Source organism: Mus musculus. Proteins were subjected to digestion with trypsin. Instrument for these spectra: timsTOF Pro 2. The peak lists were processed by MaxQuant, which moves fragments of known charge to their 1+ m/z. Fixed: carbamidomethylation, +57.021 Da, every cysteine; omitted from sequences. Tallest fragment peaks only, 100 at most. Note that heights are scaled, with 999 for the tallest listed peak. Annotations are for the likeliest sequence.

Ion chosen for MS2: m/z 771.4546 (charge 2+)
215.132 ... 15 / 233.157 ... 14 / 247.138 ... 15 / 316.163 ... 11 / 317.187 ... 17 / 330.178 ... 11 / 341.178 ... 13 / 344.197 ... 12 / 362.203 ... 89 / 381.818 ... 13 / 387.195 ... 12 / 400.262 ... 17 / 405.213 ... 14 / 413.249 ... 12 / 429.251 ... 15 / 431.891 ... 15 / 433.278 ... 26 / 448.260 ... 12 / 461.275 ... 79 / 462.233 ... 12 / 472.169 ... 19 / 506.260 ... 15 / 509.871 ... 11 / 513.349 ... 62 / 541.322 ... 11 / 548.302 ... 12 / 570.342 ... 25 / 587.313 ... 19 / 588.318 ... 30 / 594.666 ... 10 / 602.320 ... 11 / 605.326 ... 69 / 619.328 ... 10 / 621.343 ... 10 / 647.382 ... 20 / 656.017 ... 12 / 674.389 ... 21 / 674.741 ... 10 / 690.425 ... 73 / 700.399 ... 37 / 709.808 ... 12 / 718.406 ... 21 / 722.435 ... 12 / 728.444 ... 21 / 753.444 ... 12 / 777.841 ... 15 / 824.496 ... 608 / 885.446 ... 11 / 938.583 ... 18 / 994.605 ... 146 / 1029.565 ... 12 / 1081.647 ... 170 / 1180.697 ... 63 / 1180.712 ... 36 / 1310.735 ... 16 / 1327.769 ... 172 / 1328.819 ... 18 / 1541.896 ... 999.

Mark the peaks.
b3-H2O 344.197, b3 362.203, y3 400.262, a4 433.278, b4 461.275, y4 513.349, y10^2+ 541.322, b5 548.302, b6-H2O 587.313, b6 605.326, b7-H2O 700.399, b7 718.406, y7 824.496, y9 994.605, b10 1029.565, y10 1081.647, y11 1180.712, y12-NH3 1310.735, y12 1327.769, precursor 1541.896

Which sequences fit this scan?
TLFVSGLPVDIKPR [0.99]

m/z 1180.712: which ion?
The ion y11 accounts for m/z 1180.712: the last 11 residues (VSGLPVDIKPR), charge 1+.

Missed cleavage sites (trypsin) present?
Zero.

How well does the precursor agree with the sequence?
The error is -2.0 ppm relative to the theoretical m/z of 771.4561.